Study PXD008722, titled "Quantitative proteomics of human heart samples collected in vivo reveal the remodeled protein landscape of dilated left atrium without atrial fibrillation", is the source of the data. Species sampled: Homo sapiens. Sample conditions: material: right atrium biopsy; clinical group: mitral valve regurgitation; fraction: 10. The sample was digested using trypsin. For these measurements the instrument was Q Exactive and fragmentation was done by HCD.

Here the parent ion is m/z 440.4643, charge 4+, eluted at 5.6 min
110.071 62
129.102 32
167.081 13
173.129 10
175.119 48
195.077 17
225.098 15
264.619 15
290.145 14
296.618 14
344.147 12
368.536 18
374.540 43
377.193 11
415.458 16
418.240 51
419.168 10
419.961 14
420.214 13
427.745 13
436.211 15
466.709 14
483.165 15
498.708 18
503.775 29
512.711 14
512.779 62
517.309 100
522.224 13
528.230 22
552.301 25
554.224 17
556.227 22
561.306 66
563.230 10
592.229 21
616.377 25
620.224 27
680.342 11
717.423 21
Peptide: EM[Oxidation]SHHPP[Oxidation]GHTVVKDR
Confidence: likely
Could also be: none close
Annotation:
110.071 62 imm. H
129.102 32 none
167.081 13 none
173.129 10 none
175.119 48 y1
195.077 17 none
225.098 15 internal-SH
264.619 15 none
290.145 14 y2
296.618 14 none
344.147 12 none
368.536 18 none
374.540 43 y10 3+
377.193 11 none
415.458 16 none
418.240 51 y3
419.168 10 none
419.961 14 none
420.214 13 none
427.745 13 y7 2+
436.211 15 prec-NH3 4+
466.709 14 none
483.165 15 b4-H2O
498.708 18 none
503.775 29 y9-H2O 2+
512.711 14 b9-H2O 2+
512.779 62 y9 2+
517.309 100 y4
522.224 13 none
528.230 22 none
552.301 25 y10-H2O 2+
554.224 17 none
556.227 22 none
561.306 66 y10 2+
563.230 10 b10-H2O 2+
592.229 21 none
616.377 25 y5
620.224 27 b5-H2O
680.342 11 none
717.423 21 y6